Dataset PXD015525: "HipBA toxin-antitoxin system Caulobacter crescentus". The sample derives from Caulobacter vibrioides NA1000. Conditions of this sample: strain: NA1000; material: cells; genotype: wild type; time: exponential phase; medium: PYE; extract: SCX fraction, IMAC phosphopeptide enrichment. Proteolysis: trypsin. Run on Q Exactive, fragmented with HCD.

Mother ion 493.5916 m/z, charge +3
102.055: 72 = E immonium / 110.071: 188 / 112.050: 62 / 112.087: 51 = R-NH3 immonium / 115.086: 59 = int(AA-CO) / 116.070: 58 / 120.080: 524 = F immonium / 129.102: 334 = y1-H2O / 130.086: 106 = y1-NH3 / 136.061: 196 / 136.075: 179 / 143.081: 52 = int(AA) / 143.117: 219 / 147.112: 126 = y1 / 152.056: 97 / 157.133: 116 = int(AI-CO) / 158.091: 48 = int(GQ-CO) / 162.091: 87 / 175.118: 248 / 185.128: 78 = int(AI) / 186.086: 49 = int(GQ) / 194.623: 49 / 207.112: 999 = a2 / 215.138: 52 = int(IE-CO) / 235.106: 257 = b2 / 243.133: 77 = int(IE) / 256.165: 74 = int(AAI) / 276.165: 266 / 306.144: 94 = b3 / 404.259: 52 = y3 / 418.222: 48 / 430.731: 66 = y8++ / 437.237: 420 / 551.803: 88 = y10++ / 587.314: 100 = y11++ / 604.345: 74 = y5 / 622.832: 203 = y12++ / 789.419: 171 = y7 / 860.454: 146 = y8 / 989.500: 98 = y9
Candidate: SFAAIEAGQAETRK [very high]
PTMs: none; Formula: C63H103N19O22; Precursor mass error: +0.3 ppm; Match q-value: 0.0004; Protein: Conserved hypothetical cytosolic protein (CCNA_01139, A0A0H3C6K4); Precursor neutral mass: 1477.753 Da